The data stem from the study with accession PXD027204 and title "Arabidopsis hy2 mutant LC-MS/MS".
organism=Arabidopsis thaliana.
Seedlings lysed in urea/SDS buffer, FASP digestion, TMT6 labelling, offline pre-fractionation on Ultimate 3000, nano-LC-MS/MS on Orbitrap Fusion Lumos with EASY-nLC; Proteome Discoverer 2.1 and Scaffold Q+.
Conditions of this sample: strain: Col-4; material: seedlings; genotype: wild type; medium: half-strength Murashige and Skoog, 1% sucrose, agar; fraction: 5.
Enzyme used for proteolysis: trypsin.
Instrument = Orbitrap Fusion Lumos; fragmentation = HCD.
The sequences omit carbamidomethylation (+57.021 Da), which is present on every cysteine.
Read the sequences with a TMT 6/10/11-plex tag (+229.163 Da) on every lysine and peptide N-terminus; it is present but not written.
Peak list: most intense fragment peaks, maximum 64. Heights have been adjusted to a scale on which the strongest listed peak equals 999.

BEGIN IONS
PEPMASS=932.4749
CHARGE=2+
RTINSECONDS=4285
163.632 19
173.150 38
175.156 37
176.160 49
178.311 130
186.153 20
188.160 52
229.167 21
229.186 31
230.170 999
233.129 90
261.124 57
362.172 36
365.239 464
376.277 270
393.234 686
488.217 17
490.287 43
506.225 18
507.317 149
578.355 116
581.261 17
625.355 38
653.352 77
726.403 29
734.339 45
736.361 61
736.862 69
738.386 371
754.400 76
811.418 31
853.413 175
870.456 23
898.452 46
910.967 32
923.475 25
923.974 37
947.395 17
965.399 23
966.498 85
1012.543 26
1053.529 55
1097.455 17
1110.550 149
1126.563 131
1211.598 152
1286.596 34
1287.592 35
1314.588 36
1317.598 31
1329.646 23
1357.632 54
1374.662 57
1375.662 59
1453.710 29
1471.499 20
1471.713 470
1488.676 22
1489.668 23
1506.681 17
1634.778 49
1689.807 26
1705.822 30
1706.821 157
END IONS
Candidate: YPYTGSLDCAMK (firm, 99%)
Elemental formula: C77[13C]8H132N16[15N]2O24S2 | Calculated mass: 1862.9312 Da | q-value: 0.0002 | Precursor neutral mass: 1862.935 Da
Fragment matches: 376.277 [y1] | 507.317 [y2] | 578.355 [y3] | 738.386 [y4] | 853.413 [y5] | 966.498 [y6] | 1053.529 [y7] | 1110.550 [y8] | 1211.598 [y9] | 1374.662 [y10] | 1471.713 [y11] | 736.361 [y11²⁺] | 393.234 [b1] | 490.287 [b2] | 653.352 [b3] | 754.400 [b4] | 811.418 [b5] | 898.452 [b6] | 1126.563 [b8] | 1286.596 [b9] | 1357.632 [b10] | 1488.676 [b11] | 1453.710 [y11-H2O] | 365.239 [a1] | 625.355 [a3] | 726.403 [a4] | 870.456 [a6] | 1329.646 [a10] | 923.475 [precursor-H2O²⁺] | 233.129 [internal PY-CO] | 261.124 [internal PY] | 362.172 [internal PYT] | 506.225 [internal PYTGS] | 230.170 [whole tag] | 736.862 [y11²⁺ iso1] | 923.974 [precursor-H2O²⁺ iso1] | 1287.592 [b9 iso1] | 1375.662 [y10 iso1] | 1489.668 [b11 iso1]